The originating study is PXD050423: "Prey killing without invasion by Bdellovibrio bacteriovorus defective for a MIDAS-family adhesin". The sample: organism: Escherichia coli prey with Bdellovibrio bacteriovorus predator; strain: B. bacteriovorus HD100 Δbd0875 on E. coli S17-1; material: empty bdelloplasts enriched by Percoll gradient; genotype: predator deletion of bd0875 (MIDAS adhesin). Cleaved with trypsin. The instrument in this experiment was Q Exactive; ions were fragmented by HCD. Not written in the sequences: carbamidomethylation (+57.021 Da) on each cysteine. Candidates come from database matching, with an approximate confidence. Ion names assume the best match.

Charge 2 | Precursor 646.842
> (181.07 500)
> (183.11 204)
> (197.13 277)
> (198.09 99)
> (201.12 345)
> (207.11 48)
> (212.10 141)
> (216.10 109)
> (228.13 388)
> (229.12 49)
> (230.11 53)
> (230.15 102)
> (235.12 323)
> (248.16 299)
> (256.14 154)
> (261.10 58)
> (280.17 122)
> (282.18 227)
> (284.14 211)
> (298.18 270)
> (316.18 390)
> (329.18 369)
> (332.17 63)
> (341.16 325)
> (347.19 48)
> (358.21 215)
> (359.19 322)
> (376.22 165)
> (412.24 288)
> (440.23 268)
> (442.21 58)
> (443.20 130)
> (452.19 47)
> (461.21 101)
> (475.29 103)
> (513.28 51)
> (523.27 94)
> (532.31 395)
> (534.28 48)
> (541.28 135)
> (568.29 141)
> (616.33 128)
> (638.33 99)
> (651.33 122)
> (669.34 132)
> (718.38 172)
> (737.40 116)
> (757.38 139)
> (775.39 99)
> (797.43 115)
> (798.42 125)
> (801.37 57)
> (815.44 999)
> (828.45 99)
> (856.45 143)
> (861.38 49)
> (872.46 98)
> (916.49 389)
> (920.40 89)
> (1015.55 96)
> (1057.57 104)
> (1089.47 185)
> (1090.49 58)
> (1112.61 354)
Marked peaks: 248.16 y2 | 376.22 y3 | 475.29 y4 | 532.31 y5 | 718.38 y6 | 815.44 y7 | 916.49 y8 | 1015.55 y9 | 1112.61 y10 | 181.07 b1 | 523.27 b9++ | 230.15 y2-H2O | 358.21 y3-H2O | 359.19 y3-NH3 | 797.43 y7-H2O | 798.42 y7-NH3 | 638.33 prec-NH3++ | 280.17 int. PVT-H2O | 298.18 int. PVT | 329.18 int. VQT | 341.16 int. PWG | 440.23 int. PWGV | 442.21 int. TPWG | 568.29 int. PWGVQ | 669.34 int. PWGVQT
Hits:
- (carb)-HPVTPWGVQTK (90%)
PTMs: carbamylation on the N-terminus | Formula: C59H89N17O16 | Theoretical neutral mass: 1291.6673 Da | Intensity explained: 53% | Cleavages seen: 9 of 10 | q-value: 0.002 | Order taken from the database: T10-K11